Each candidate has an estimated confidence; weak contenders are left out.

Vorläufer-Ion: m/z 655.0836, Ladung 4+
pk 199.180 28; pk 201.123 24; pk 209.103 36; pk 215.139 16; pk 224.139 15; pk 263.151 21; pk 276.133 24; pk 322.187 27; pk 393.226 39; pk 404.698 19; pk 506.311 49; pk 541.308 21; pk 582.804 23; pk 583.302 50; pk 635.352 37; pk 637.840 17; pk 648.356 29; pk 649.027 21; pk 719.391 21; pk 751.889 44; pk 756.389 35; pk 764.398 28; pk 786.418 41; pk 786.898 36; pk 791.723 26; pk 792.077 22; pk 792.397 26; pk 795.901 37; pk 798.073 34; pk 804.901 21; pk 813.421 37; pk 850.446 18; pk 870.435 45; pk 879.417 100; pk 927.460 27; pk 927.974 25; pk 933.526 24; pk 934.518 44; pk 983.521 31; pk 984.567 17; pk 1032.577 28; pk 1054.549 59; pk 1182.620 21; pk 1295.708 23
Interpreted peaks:
* 541.308 = y4
* 870.435 = y7 +DDV
* 983.521 = y8 +L
* 1054.549 = y9 +A
* 1182.620 = y10 +Q
* 1295.708 = y11 +I
* 648.356 = y11²⁺
* 756.389 = y13²⁺ +SE
* 813.421 = y14²⁺ +N
* 927.460 = y16²⁺ +DL
* 209.103 = b2 +AH
* 322.187 = b3 +L
* 393.226 = b4 +A
* 506.311 = b5 +L
* 635.352 = b6 +E
* 764.398 = b7 +E
* 879.417 = b8 +D
* 582.804 = y10-H2O²⁺
* 583.302 = y10-NH3²⁺
* 804.901 = y14-NH3²⁺
Proposed peptide: AHLALEEDLNSEIQALDDVHKEK [high, 99%]
Elemental formula: C112H181N31O41; Calculated monoisotopic mass: 2616.3031 Da; Precursor error: +0.8 ppm; Matched intensity: 54%; Bonds covered: 15 of 22; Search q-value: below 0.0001; Protein match: Transcriptional regulator ATRX (Atrx, Q61687); Position in protein: 406-428; Neutral mass: 2616.305 Da; Order taken from the database: A1-H2, S11-E12, D17-V19, H20-K23

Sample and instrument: Source organism: Mus musculus. The proteins had been digested by trypsin. Setup: Orbitrap Exploris 480, HCD.